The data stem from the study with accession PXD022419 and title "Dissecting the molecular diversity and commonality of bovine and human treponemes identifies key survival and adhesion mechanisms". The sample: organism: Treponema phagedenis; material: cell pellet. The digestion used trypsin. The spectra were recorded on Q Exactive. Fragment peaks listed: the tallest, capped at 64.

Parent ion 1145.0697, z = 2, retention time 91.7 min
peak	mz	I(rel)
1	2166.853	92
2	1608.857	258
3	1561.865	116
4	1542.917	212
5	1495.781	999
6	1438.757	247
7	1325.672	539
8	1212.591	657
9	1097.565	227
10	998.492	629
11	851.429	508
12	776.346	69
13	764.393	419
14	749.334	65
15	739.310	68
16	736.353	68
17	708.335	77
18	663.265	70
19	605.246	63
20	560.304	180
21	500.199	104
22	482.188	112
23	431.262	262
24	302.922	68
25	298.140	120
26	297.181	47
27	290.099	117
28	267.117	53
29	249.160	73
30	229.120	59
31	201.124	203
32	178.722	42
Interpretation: EVSSDYLGILDVFSGFEGNLK, secure
PTMs: none; Precursor error: +1.6 ppm; Share of listed intensity explained: 83%; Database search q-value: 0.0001; Source protein: Chemotaxis protein CheA (cheA, A0A0B7GWL2); Measured neutral mass: 2288.125 Da; Order taken from the database: E1-V2, S3-Y6, G15-F16, G18-K21
Fragment matches: 431.262: y4; 560.304: y5 +E; 764.393: y7 +GF; 851.429: y8 +S; 998.492: y9 +F; 1097.565: y10 +V; 1212.591: y11 +D; 1325.672: y12 +L; 1438.757: y13 +I; 1495.781: y14 +G; 1608.857: y15 +L; 229.120: b2 +EV; 298.140: b3-H2O; 500.199: b5-H2O; 663.265: b6-H2O; 776.346: b7-H2O; 201.124: a2; 290.099: internal SSD